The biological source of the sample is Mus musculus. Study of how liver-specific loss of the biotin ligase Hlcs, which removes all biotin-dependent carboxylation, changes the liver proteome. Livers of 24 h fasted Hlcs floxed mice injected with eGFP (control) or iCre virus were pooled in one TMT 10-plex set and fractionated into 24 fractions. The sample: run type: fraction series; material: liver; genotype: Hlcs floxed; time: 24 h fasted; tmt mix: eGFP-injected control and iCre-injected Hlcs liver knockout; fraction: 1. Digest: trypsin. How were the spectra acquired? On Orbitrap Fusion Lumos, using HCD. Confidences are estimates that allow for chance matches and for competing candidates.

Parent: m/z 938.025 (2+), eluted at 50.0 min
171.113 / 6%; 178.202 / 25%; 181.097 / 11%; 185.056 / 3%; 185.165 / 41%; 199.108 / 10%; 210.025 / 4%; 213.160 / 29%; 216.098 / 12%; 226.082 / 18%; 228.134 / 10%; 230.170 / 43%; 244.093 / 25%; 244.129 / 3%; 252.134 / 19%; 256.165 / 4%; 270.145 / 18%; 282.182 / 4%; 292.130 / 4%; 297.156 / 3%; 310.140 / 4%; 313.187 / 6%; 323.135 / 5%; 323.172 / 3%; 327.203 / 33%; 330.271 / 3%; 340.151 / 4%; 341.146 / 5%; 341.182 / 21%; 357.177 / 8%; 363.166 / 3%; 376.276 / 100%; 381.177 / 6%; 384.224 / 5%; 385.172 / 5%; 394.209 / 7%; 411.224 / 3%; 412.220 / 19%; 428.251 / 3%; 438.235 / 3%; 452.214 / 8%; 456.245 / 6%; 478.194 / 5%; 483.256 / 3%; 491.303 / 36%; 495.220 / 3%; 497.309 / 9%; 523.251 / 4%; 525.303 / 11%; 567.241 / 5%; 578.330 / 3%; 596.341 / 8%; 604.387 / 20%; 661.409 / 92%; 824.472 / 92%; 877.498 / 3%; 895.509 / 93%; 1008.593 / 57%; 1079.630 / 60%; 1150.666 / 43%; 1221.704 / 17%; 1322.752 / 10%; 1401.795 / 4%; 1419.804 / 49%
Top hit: VINEPTAAALAYGLDK(tmt) (confidence 99%)
PTMs: a TMT 6/10/11-plex tag on K16; Molecular formula: C82[13C]4H140N19[15N]O26; Intensity explained: 88%; Bonds covered: 14 of 15; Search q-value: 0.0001; From protein: Stress-70 protein, mitochondrial (Hspa9, P38647); Residues: 219-234; Organism: Mus musculus; Measured neutral mass: 1874.035 Da
Peak identities: 171.113: int(GL), 181.097: int(PT-H2O), 185.165: a2, 199.108: int(PT), 213.160: b2, 216.098: int(NE-CO), 226.082: int(NE-H2O), 228.134: int(IN), 230.170: cleaved tag, 244.093: int(NE), 244.129: int(TAA), 252.134: int(PTA-H2O), 256.165: int(AAL), 270.145: int(PTA), 292.130: int(AYG), 323.135: int(NEP-H2O), 327.203: b3, 341.146: int(NEP), 341.182: int(PTAA), 357.177: int(INE), 376.276: y1, 412.220: int(PTAAA), 428.251: a4, 438.235: b4-H2O, 456.245: b4, 491.303: y2, 525.303: int(PTAAAL), 604.387: y3, 661.409: y4, 824.472: y5, 877.498: y6-H2O, 895.509: y6, 1008.593: y7, 1079.630: y8, 1150.666: y9, 1221.704: y10, 1322.752: y11, 1401.795: y12-H2O, 1419.804: y12